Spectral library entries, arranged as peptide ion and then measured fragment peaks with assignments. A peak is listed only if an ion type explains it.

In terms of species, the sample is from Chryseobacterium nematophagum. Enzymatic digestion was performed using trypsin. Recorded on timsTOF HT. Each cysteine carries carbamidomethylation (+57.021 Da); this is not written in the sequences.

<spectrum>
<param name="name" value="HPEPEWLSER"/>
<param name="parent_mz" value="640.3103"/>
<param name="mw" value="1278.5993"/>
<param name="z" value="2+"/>
<data>
<pt mz="1279.610" int="100" ann="precursor"/>
<pt mz="916.453" int="73" ann="y7"/>
<pt mz="1142.549" int="52" ann="y9"/>
<pt mz="1045.497" int="16" ann="y8"/>
<pt mz="346.150" int="14" ann="b3-H2O"/>
<pt mz="690.358" int="13" ann="y5"/>
<pt mz="504.279" int="5" ann="y4"/>
<pt mz="364.164" int="5" ann="b3"/>
<pt mz="235.120" int="4" ann="b2"/>
<pt mz="819.401" int="4" ann="y6"/>
<pt mz="391.193" int="4" ann="y3"/>
<pt mz="523.249" int="3" ann="y8²⁺"/>
<pt mz="562.775" int="3" ann="y9-H2O²⁺"/>
<pt mz="572.251" int="3" ann="b5-H2O"/>
</data>
</spectrum>
Match probability: 99%

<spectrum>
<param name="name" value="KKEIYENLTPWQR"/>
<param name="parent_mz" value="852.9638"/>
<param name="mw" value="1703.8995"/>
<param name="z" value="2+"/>
<data>
<pt mz="1301.677" int="100" ann="y10-H2O"/>
<pt mz="1576.805" int="82" ann="y12"/>
<pt mz="586.312" int="74" ann="y4"/>
<pt mz="687.354" int="50" ann="y5"/>
<pt mz="844.945" int="44" ann="precursor-NH3²⁺ M+1"/>
<pt mz="914.484" int="33" ann="y7"/>
<pt mz="499.324" int="32" ann="b4"/>
<pt mz="844.443" int="32" ann="precursor-NH3²⁺"/>
<pt mz="1206.591" int="31" ann="y9"/>
<pt mz="1319.669" int="25" ann="y10"/>
<pt mz="800.449" int="21" ann="y6"/>
<pt mz="1559.799" int="20" ann="y12-NH3"/>
<pt mz="1043.538" int="17" ann="y8"/>
<pt mz="1448.721" int="16" ann="y11"/>
</data>
</spectrum>
Match probability: 99%